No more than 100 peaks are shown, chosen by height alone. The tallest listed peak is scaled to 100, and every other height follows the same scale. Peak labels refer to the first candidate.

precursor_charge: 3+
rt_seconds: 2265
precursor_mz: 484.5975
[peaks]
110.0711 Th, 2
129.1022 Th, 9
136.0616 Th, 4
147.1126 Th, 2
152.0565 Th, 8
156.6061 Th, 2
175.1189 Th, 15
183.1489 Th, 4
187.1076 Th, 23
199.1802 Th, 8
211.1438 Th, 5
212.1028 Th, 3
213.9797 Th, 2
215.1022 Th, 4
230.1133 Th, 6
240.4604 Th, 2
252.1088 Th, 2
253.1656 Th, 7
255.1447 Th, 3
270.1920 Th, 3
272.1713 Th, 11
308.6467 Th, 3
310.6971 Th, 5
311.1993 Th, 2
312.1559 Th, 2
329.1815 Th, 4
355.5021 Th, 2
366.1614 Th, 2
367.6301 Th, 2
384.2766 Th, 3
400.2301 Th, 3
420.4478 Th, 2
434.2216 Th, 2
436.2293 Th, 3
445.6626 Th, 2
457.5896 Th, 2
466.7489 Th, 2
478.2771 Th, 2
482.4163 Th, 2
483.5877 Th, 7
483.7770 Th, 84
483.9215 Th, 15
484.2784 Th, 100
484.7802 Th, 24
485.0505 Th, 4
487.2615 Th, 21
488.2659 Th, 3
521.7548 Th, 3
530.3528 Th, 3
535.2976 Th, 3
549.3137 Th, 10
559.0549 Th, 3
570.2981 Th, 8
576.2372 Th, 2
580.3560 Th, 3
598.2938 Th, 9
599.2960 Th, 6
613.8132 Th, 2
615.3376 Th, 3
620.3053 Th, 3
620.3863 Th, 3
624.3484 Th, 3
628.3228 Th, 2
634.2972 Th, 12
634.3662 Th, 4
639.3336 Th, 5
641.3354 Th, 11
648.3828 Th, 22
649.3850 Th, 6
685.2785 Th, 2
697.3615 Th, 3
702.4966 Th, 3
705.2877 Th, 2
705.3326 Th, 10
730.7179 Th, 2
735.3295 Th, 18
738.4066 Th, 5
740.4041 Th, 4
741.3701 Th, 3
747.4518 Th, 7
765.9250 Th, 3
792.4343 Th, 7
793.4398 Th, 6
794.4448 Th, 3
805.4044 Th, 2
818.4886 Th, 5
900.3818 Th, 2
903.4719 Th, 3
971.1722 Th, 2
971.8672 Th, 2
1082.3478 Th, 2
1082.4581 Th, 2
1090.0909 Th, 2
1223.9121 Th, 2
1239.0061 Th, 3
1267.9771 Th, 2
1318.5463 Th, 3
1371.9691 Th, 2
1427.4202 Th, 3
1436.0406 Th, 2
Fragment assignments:
  110.07 imm H
  175.12 y1
  199.18 a2
  255.14 y2-NH3
  272.17 y2
  308.65 y5-H2O(2+)
  400.23 y3
  436.23 int. INHA
  478.28 b4
  487.26 y4
  488.27 y4 iso1
  549.31 b5
  570.30 y5-CH4SO
  620.39 a6
  634.30 y5
  639.33 b12(2+)
  641.34 y6-CH4SO
  648.38 b6
  649.39 b6 iso1
  705.33 y6
  740.40 y7-CH4SO
  747.45 b7
  818.49 b8
  903.47 y8
Top candidate: LINHAVVAM[Oxidation]SQPR, probability 99%
Molecular formula: C62H106N20O18S | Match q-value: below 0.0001 | From protein: Uncharacterized protein (CHLRE_17g744147v5, A0A2K3CS00) | Species: Chlamydomonas reinhardtii

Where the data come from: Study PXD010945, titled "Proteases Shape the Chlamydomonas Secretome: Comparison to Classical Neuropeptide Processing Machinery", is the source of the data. organism=Chlamydomonas reinhardtii. Recorded for this sample: material: soluble secretome of mating gametes; extract: SDS-PAGE gel slice, tryptic digest. Digestion protease: trypsin. Measurements were performed with Orbitrap Fusion as the instrument.